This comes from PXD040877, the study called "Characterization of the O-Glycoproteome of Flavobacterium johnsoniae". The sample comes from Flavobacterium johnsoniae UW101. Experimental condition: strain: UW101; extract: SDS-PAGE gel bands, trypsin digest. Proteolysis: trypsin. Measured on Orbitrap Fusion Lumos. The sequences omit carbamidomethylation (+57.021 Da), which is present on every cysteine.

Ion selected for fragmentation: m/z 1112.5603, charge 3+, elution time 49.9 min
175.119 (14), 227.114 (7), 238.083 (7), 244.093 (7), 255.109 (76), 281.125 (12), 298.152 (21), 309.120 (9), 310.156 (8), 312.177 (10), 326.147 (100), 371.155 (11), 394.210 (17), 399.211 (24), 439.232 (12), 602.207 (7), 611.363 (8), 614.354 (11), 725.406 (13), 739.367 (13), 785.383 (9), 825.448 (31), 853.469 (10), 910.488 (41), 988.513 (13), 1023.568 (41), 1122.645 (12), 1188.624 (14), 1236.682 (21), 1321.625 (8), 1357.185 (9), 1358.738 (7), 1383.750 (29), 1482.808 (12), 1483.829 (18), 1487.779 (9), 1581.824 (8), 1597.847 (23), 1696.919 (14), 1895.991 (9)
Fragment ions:
mz,ion
175.119,y1
312.177,y2
399.211,y3
611.363,y5
725.406,y6
853.469,y7
910.488,y8
1023.568,y9
1122.645,y10
1236.682,y11
1383.750,y12
1482.808,y13
1597.847,y14
1696.919,y15
1895.991,y17
255.109,b2
326.147,b3
439.232,b4
238.083,b2-NH3
309.120,b3-NH3
227.114,a2
298.152,a3
244.093,NE internal
Candidate peptides: {"[Delta:H(2)C(2)]-NNALSVTNENEDIAQVDVFNVLGQNLVSHR": "high"}
Calculated monoisotopic mass: 3334.6542 Da; Precursor mass error: +1.5 ppm; Share of listed intensity explained: 72%; Bonds covered: 18 of 29; Protein's organism: Flavobacterium johnsoniae; Observed mass: 3334.659 Da; Order not fixed by the main ion series: N1-N2, S5-I13, A14-Q15, L26-V27